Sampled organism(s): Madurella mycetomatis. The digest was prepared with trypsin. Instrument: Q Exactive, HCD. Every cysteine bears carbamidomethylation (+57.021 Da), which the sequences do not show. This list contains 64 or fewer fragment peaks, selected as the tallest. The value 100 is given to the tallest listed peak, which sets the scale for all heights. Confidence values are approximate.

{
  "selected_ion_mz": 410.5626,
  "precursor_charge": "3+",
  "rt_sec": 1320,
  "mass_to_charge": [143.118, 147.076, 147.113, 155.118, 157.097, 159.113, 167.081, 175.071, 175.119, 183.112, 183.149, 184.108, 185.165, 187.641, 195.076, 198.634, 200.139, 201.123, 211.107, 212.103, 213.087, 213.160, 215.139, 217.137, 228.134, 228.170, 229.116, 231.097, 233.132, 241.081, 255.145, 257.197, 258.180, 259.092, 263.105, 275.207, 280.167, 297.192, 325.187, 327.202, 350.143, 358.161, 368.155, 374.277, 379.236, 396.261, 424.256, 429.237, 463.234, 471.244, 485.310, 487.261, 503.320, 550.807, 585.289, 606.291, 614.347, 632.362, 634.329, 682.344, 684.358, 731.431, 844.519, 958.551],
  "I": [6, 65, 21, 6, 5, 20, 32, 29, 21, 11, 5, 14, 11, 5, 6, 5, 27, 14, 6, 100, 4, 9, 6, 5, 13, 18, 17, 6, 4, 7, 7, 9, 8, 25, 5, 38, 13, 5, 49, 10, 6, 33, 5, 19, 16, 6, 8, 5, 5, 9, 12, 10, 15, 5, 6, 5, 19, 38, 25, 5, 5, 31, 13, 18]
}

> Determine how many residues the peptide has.
Residues: 11.

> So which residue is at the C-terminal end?
Lysine, written K.

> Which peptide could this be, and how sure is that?
SSPNLVEEVKK [very high, 99%]

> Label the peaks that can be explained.
147.076 (a2), 147.113 (y1), 175.071 (b2), 187.641 (y3^2), 257.197 (y2-H2O), 258.180 (y2-NH3), 275.207 (y2), 325.187 (internal PNL), 327.202 (internal NLV), 358.161 (internal VEE), 368.155 (b4-H2O), 374.277 (y3), 424.256 (internal PNLV), 471.244 (internal LVEE), 485.310 (y4-H2O), 503.320 (y4), 614.347 (y5-H2O), 632.362 (y5), 682.344 (internal PNLVEE), 731.431 (y6), 844.519 (y7), 958.551 (y8)

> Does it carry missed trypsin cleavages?
Count: 1. Location: after K10.